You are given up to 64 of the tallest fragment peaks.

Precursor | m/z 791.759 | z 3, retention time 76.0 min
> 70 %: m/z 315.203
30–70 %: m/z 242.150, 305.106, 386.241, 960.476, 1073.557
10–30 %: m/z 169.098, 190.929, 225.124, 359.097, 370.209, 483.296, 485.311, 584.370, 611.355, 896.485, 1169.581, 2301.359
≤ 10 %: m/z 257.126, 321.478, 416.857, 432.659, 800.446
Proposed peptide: IQLGAQIDGFGSIIC[+57.0215]DTVVAPAK (confidence 99%)
Molecular formula: C105H173N27O33S
Monoisotopic mass: 2372.2410 Da
Cleavages seen: 11 of 22
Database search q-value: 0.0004
Observed mass: 2372.255 Da
Residues whose order the peaks leave open: I1-Q2, L3-A5, I7-G9, F10-I13, D16-T17, P21-K23
Matched peaks: internal-AP 169.098 | b2-NH3+ 225.124 | b2+ 242.150 | internal-GAQ 257.126 | y3+ 315.203 | internal-QLGA 370.209 | y4+ 386.241 | b5+ 483.296 | y5+ 485.311 | y6+ 584.370 | b6+ 611.355 | y8+ 800.446 | b9+ 896.485 | y9+ 960.476 | y10+ 1073.557 | b12-H2O+ 1169.581

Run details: The analysed material came from Sordaria macrospora. Conditions of this sample: genotype: wild type; medium: SWG medium. Protease for the digest: trypsin. Instrument and fragmentation method: Q Exactive HF, HCD.